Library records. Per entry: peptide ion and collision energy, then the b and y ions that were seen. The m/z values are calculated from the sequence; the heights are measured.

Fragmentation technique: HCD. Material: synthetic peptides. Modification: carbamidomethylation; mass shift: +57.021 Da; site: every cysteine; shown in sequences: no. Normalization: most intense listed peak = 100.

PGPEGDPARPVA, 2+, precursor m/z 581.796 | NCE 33
Masse 610.37 Int. 100 y6, Masse 504.76 Int. 48 y10^2, Masse 782.42 Int. 32 y8, Masse 553.23 Int. 24 b6, Masse 1065.53 Int. 22 y11
Masse 155.08 Int. 18 b2, Masse 911.46 Int. 15 y9, Masse 381.18 Int. 11 b4, Masse 533.27 Int. 11 y11^2, Masse 1008.51 Int. 10 y10
Masse 286.18 Int. 7 y3, Masse 725.39 Int. 7 y7, Masse 537.27 Int. 5 b11^2, Masse 439.21 Int. 3 b9^2, Masse 442.28 Int. 3 y4
Masse 877.42 Int. 3 b9, Masse 252.13 Int. 2 b3, Masse 513.31 Int. 2 y5, Masse 438.20 Int. 1 b5

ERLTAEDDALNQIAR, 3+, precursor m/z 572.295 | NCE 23
Masse 601.34 Int. 100 y5, Masse 1001.45 Int. 70 b9, Masse 714.43 Int. 37 y6, Masse 501.23 Int. 27 b9^2, Masse 930.42 Int. 25 b8
Masse 246.16 Int. 22 y2, Masse 487.30 Int. 22 y4, Masse 465.71 Int. 21 b8^2, Masse 359.24 Int. 20 y3, Masse 357.72 Int. 13 y6^2
Masse 1114.54 Int. 13 b10, Masse 678.82 Int. 12 b12^2, Masse 301.17 Int. 11 y5^2, Masse 700.36 Int. 11 b6, Masse 557.77 Int. 9 b10^2
Masse 175.12 Int. 8 y1, Masse 571.32 Int. 8 b5, Masse 785.46 Int. 8 y7, Masse 815.39 Int. 7 b7, Masse 614.79 Int. 6 b11^2
Masse 500.28 Int. 5 b4, Masse 393.24 Int. 4 y7^2, Masse 408.20 Int. 4 b7^2, Masse 900.49 Int. 4 y8, Masse 350.68 Int. 3 b6^2
Masse 572.78 Int. 3 y10^2, Masse 1015.52 Int. 3 y9, Masse 244.15 Int. 2 y4^2, Masse 450.75 Int. 2 y8^2, Masse 735.37 Int. 2 b13^2
Masse 1228.58 Int. 2 b11

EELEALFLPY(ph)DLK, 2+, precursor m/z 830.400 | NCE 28
Masse 715.31 Int. 100 y5, Masse 975.46 Int. 85 y7, Masse 828.39 Int. 58 y6, Masse 1088.54 Int. 35 y8, Masse 1159.58 Int. 35 y9
Masse 259.09 Int. 26 b2, Masse 1288.62 Int. 15 y10, Masse 572.26 Int. 13 b5, Masse 685.34 Int. 11 b6, Masse 372.18 Int. 10 b3
Masse 832.41 Int. 6 b7, Masse 147.11 Int. 5 y1, Masse 501.22 Int. 5 b4, Masse 1401.71 Int. 5 y11

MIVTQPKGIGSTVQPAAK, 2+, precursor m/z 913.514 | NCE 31
Masse 386.24 Int. 100 y4, Masse 1253.72 Int. 94 y13, Masse 245.13 Int. 56 b2, Masse 627.36 Int. 38 y13^2, Masse 791.45 Int. 34 y16^2
Masse 344.20 Int. 31 b3, Masse 1028.57 Int. 28 y11, Masse 858.47 Int. 25 y9, Masse 1440.79 Int. 25 b14, Masse 218.15 Int. 22 y2
Masse 445.25 Int. 22 b4, Masse 741.92 Int. 16 y15^2, Masse 147.11 Int. 6 y1, Masse 514.30 Int. 6 y5, Masse 573.31 Int. 6 b5
Masse 968.56 Int. 6 b9, Masse 1156.67 Int. 6 y12, Masse 1312.73 Int. 6 b13